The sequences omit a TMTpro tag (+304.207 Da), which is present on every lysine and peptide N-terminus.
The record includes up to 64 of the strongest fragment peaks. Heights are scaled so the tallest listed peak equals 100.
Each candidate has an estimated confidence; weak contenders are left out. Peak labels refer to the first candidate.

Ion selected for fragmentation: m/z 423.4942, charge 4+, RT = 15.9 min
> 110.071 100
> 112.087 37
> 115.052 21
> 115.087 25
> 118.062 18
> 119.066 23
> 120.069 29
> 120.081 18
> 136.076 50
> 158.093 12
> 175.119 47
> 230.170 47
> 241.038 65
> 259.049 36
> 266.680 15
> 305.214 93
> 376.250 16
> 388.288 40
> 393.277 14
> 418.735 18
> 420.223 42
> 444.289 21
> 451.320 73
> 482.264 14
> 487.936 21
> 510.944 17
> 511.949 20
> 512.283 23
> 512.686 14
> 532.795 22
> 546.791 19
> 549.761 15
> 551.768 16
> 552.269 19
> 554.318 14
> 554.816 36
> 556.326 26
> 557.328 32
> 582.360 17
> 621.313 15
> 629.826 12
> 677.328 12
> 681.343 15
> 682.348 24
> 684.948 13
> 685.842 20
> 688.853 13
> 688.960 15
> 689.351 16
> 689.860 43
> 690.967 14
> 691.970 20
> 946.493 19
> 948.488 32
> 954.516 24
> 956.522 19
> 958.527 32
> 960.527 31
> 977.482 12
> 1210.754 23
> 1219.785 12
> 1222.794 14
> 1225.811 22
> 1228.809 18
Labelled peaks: y1 +K = 451.320, y2 +M = 582.360, b1 +A = 376.250, b2^2 +R = 266.680, b5-17^2 = 482.264, b6-17^2 = 546.791, immonium R-17 = 112.087, immonium Y = 136.076, tag ion = 305.214
Putative IDs: {"ARYEREMK": "probable"}
Calculated mass: 1689.9482 Da | Precursor mass error: -0.3 ppm | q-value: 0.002 | Organism: Homo sapiens

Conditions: The sample is from Homo sapiens. Sample conditions: strain: LNCaP; material: nuclear lysate. Protein cleavage by trypsin. Fragment spectra were generated by HCD and measured on Orbitrap Exploris 480.